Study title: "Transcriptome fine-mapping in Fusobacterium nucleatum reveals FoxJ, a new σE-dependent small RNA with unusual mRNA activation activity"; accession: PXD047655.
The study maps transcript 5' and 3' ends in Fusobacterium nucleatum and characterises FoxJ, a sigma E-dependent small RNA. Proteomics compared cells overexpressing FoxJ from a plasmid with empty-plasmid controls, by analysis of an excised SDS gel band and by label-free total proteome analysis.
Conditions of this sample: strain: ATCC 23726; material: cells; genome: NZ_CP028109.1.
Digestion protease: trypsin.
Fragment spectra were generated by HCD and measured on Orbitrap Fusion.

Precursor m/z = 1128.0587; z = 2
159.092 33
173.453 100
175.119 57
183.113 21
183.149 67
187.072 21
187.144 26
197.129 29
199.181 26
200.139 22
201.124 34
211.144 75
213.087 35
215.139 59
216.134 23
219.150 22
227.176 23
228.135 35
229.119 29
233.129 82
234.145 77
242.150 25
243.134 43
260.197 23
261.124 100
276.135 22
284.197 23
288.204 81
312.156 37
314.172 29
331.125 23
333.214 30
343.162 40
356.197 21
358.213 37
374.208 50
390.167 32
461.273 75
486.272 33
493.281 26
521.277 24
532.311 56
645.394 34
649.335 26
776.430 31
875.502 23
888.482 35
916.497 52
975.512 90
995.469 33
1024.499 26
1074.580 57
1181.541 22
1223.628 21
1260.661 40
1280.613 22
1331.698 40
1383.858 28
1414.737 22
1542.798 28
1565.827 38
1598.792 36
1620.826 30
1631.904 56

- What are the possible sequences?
  1. YPIFQGAM[+15.9949]AWVSGGELAGAVSK: confident

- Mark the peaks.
  b2 261.124, y11 975.512, a2 233.129, y2 234.145, y5 461.273, y12 1074.580, y6 532.311, b3 374.208, y14 1331.698, y13 1260.661, PIF internal 358.213, y10 888.482, GAV internal 228.135, y7 645.394, PIFQ internal 486.272, b9 995.469, imm. W 159.092, y3 333.214, ELA internal 314.172, y17-CH4SO 1542.798, b5 649.335, a4 493.281, LAG internal 242.150, b4 521.277, SGGE internal 331.125, y2-H2O 216.134, b11 1280.613, b10 1181.541, y15-CH4SO 1414.737, b3-H2O 356.197

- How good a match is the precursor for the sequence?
  A theoretical m/z of 1128.0619 puts the error at -2.8 ppm.

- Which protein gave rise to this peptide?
  Putative enoyl-[acyl-carrier-protein] reductase II (fabI, D5RC53), residues 14 to 35.